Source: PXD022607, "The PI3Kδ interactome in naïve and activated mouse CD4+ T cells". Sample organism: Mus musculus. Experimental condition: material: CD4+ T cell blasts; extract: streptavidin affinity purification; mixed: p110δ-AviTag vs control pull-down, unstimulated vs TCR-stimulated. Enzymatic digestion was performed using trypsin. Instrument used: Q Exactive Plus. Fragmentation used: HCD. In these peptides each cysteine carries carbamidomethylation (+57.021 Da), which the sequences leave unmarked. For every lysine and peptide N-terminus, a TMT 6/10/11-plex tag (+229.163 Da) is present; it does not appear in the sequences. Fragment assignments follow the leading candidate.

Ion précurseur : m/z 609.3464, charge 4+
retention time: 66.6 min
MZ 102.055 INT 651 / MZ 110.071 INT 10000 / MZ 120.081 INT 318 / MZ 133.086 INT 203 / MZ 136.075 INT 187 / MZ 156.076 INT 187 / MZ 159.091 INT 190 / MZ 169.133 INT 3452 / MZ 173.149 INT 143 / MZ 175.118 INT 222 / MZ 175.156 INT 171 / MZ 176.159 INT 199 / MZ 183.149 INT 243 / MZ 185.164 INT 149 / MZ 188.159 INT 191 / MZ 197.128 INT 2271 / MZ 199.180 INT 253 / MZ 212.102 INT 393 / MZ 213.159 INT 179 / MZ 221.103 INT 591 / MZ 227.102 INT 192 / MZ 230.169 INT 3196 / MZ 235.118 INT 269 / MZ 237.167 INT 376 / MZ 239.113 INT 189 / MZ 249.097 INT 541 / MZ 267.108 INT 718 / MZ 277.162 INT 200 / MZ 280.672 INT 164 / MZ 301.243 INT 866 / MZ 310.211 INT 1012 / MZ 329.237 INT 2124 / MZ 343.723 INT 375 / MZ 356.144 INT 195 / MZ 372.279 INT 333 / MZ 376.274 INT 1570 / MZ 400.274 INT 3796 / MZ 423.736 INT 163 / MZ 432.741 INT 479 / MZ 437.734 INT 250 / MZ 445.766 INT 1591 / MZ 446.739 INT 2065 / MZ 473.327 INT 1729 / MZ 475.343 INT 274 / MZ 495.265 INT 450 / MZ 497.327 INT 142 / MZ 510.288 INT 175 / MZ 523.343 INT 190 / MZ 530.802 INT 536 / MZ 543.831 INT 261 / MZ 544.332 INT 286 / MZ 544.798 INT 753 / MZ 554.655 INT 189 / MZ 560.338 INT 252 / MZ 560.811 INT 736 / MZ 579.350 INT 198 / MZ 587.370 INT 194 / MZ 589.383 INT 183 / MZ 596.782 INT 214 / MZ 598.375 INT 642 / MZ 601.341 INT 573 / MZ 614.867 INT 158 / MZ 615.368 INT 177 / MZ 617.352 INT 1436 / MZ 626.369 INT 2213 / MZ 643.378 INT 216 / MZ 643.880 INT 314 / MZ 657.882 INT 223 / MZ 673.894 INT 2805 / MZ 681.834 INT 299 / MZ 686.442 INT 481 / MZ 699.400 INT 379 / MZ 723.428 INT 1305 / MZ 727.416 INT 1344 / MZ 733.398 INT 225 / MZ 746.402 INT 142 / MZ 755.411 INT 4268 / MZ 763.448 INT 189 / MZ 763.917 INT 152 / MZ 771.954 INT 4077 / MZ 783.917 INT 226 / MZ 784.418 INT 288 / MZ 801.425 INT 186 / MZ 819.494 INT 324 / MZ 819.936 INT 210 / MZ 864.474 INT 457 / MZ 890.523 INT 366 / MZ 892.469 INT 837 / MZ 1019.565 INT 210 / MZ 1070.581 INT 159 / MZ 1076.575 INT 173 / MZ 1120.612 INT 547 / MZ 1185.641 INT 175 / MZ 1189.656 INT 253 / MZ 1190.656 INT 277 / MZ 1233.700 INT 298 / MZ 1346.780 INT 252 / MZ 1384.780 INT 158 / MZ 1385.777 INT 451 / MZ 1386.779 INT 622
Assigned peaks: no ion series assigned
Assignment: no peptide assigned
Precursor neutral mass: 2433.356 Da